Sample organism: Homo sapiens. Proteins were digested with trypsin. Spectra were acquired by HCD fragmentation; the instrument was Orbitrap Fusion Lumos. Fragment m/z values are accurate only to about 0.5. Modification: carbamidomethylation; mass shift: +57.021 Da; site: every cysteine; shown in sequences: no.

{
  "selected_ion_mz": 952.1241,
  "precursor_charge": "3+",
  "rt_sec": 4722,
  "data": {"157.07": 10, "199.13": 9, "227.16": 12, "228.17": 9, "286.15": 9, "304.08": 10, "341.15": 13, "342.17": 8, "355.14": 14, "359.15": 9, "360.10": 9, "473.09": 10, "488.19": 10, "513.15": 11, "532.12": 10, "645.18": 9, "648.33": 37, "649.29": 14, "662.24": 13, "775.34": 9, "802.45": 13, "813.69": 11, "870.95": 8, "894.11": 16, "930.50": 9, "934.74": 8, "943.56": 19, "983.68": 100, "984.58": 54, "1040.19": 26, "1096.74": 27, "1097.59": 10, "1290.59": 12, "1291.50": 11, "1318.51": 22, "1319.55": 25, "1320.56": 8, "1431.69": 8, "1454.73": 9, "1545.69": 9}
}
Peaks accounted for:
ion	m/z
y5	648.33
y10	1290.59
y13²⁺ +GDY	813.69
y14²⁺ +D	870.95
y15²⁺ +Q	934.74
y16²⁺ +P	983.68
y17²⁺ +I	1040.19
y18²⁺ +L	1096.74
y22³⁺	894.11
b3 +SSE	304.08
b6 +MNI	662.24
b7 +L	775.34
b2-H2O	157.07
b3-H2O	286.15
b5-NH3	532.12
b6-NH3	645.18
b14-H2O	1545.69
y5 13C	649.29
y10 13C	1291.50
Best match: SSEMNILIPQDGDYREFPIPEQFK isolated at M+1
Confidence: long shot, 35%
Competing matches: SSEMNILIPQ[Deamidated]DGDYREFPIPEQFK - long shot, 30%; SSEMNILIPQDGDYREFPIPEQ[Deamidated]FK - long shot, 10%
Observed mass: 2853.350 Da (M+1 peak)